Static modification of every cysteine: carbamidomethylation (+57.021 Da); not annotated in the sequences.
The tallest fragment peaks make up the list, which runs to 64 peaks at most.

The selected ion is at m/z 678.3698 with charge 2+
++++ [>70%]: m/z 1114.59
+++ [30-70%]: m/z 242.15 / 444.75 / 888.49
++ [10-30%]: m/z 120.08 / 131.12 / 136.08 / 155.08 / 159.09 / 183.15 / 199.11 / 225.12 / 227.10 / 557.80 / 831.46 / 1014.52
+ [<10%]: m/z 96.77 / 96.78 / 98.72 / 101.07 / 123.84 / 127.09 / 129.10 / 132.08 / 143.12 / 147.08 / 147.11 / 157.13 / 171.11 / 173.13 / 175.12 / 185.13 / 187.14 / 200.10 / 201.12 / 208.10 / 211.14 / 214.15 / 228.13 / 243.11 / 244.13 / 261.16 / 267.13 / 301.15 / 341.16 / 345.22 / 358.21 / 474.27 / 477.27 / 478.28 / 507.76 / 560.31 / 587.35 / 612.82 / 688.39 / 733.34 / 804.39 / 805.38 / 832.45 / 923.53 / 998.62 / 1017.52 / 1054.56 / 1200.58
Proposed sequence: IQPEPGFLEGLR
Posterior probability: 99%
Other candidates: nothing close
Modifications: none
Error: +0.4 ppm
Matched intensity: 62%
Cleavages seen: 6 of 11
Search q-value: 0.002
Residues the ladder does not order: I1-Q2, P3-E4, P5-F7, G10-L11
Ion assignments:
101.07: Q immonium
120.08: F immonium
127.09: int PG-28
143.12: int GL-28
155.08: int PG
171.11: int GL
175.12: y1
199.11: int PE-28
214.15: a2
225.12: b2-17
227.10: int PE
242.15: b2
345.22: y3
444.75: y8(2+)
474.27: y4
557.80: y10(2+)
587.35: y5
612.82: y11-18(2+)
888.49: y8
1114.59: y10

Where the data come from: Sample details: organism: Synechococcus; treatment: cyanophage infection. The sample was digested using trypsin. Fragmentation by HCD; spectra measured on Q Exactive.